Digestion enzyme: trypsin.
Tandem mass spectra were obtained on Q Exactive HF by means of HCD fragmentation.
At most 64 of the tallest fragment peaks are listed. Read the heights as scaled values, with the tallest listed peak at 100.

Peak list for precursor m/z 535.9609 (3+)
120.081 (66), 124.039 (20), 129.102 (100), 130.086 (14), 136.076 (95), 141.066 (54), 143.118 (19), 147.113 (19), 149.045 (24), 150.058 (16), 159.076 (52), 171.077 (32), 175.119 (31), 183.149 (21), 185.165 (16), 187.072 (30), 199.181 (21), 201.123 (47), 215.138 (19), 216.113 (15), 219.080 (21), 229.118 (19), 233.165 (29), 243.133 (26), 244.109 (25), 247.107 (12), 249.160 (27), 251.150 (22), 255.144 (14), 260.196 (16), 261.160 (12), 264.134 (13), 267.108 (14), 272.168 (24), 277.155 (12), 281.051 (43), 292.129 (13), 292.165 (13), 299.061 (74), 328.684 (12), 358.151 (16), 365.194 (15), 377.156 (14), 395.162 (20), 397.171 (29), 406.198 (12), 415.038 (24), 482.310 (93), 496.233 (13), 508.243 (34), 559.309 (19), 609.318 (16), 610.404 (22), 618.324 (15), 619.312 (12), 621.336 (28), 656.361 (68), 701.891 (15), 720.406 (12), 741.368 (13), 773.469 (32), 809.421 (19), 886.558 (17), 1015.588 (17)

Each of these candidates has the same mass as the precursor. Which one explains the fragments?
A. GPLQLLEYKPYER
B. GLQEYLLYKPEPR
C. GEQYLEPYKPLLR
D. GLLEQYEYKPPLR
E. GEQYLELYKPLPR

Best fit: E

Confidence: 0.99
Peak assignments: 136.076 [Y immonium], 159.076 [a(2)], 175.119 [y(1)], 187.072 [b(2)], 255.144 [y(2)-NH3], 272.168 [y(2)], 406.198 [int YLE], 482.310 [y(4)], 610.404 [y(5)], 701.891 [y(11)-NH3++], 773.469 [y(6)], 886.558 [y(7)], 1015.588 [y(8)]